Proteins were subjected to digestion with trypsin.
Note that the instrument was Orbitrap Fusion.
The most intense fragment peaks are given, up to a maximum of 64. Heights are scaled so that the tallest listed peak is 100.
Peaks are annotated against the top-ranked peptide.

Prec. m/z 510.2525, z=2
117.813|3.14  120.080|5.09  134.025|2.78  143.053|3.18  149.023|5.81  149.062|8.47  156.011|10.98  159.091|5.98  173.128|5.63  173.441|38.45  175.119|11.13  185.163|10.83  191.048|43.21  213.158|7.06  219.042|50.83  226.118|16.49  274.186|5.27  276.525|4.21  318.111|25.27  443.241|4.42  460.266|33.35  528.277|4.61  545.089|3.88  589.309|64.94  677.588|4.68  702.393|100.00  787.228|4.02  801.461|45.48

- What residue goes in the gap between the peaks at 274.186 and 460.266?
  Measured gap 186.080 versus residue mass 186.079: a match to tryptophan (W).

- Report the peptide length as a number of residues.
  8 residues in total.

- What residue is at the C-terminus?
  Arginine, i.e. R.

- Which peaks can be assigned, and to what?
  159.091 is W immonium, 175.119 is y1, 185.163 is internal VL-28, 191.048 is a2, 213.158 is internal VL, 219.042 is b2, 274.186 is y2, 318.111 is b3, 443.241 is y3-17, 460.266 is y3, 528.277 is internal VLEW, 589.309 is y4, 702.393 is y5, 801.461 is y6

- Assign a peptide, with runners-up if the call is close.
  GC(+58.01)VLEWVR
Conf.: almost certain, 99%

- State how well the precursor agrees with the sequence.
  Expected m/z 510.2526; deviation -0.2 ppm.

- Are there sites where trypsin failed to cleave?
  Missed sites: 0.

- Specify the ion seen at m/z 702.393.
  Assignment for m/z 702.393: y5, i.e. the last 5 residues (LEWVR), charge 1+.